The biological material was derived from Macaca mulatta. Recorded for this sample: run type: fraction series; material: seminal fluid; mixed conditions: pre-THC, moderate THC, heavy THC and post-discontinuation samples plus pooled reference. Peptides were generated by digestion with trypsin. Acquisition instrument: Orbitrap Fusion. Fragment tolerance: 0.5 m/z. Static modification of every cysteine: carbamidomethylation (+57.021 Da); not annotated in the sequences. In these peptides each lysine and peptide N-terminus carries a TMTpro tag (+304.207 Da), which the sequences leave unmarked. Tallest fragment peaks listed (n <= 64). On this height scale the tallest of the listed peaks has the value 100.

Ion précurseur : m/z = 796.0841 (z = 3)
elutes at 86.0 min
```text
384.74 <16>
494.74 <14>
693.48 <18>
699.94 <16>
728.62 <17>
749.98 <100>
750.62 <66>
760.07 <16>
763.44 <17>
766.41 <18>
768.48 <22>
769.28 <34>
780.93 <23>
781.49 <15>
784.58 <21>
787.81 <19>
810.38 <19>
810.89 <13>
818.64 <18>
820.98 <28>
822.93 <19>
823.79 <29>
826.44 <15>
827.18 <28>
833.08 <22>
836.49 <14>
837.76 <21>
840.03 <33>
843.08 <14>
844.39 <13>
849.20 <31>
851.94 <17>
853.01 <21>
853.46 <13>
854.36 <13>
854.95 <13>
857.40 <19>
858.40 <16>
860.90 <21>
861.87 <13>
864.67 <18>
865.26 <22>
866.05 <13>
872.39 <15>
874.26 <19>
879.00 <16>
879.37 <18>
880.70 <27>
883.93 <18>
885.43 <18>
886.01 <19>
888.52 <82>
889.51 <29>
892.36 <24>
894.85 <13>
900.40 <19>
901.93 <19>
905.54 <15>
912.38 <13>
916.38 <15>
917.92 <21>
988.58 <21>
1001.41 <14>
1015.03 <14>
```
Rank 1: QHVVYGPWNLPQSGYSHL [0.30]; alternatively another sequence or form [0.70]
Observed mass: 2385.230 Da
Fragment matches:
```text
384.74 <16> unassigned
494.74 <14> unassigned
693.48 <18> b9(2+)
699.94 <16> y12(2+)
728.62 <17> y13(2+)
749.98 <100> b10(2+)
750.62 <66> unassigned
760.07 <16> unassigned
763.44 <17> unassigned
766.41 <18> unassigned
768.48 <22> b4
769.28 <34> unassigned
780.93 <23> unassigned
781.49 <15> unassigned
784.58 <21> unassigned
787.81 <19> unassigned
810.38 <19> unassigned
810.89 <13> unassigned
818.64 <18> unassigned
820.98 <28> unassigned
822.93 <19> unassigned
823.79 <29> unassigned
826.44 <15> unassigned
827.18 <28> unassigned
833.08 <22> unassigned
836.49 <14> unassigned
837.76 <21> unassigned
840.03 <33> unassigned
843.08 <14> unassigned
844.39 <13> unassigned
849.20 <31> unassigned
851.94 <17> unassigned
853.01 <21> unassigned
853.46 <13> unassigned
854.36 <13> unassigned
854.95 <13> unassigned
857.40 <19> unassigned
858.40 <16> unassigned
860.90 <21> unassigned
861.87 <13> unassigned
864.67 <18> unassigned
865.26 <22> unassigned
866.05 <13> unassigned
872.39 <15> unassigned
874.26 <19> unassigned
879.00 <16> unassigned
879.37 <18> unassigned
880.70 <27> unassigned
883.93 <18> unassigned
885.43 <18> unassigned
886.01 <19> unassigned
888.52 <82> y8
889.51 <29> y8 isotope
892.36 <24> unassigned
894.85 <13> unassigned
900.40 <19> unassigned
901.93 <19> unassigned
905.54 <15> unassigned
912.38 <13> unassigned
916.38 <15> unassigned
917.92 <21> unassigned
988.58 <21> b6
1001.41 <14> y9
1015.03 <14> unassigned
```